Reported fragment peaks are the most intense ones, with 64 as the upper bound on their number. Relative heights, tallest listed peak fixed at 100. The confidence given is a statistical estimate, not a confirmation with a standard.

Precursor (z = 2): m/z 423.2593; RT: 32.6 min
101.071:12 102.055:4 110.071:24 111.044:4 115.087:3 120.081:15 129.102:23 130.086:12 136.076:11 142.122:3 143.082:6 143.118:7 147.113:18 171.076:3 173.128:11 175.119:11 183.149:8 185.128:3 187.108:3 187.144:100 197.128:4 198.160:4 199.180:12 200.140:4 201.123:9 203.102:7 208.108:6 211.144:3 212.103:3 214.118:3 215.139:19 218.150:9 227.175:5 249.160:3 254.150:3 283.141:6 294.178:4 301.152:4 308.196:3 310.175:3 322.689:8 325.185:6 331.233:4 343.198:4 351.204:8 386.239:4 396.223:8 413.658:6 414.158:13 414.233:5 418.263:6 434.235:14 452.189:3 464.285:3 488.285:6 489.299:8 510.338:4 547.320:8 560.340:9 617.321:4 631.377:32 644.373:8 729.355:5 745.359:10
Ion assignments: 187.14 [a2]; 631.38 [y7]; 129.10 [y1-H2O]; 215.14 [b2]; 147.11 [y1]; 130.09 [y1-NH3]; 218.15 [y2]; 560.34 [y6]; 201.12 [y2-NH3]; 489.30 [y5]; 418.26 [y4]; 301.15 [int AAAS]; 331.23 [y3]; 343.20 [int AASL]; 197.13 [b2-H2O]; 200.14 [y2-H2O]; 214.12 [int AAA]
Suggested sequence: TLAAASLAK (0.99)
Mods: none | Monoisotopic mass: 844.5018 Da | Precursor error: +2.6 ppm | Share of listed intensity explained: 46% | Cleavages seen: 7 of 8 | Protein: Kinesin like protein 67a (Klp67A, P91945) | Location: 751-759 | Organism: Drosophila melanogaster | Residues the ladder does not order: T1-L2

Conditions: Origin (species): Drosophila melanogaster. Proteins were cut into peptides with trypsin. Instrument: Q Exactive (fragmentation by HCD).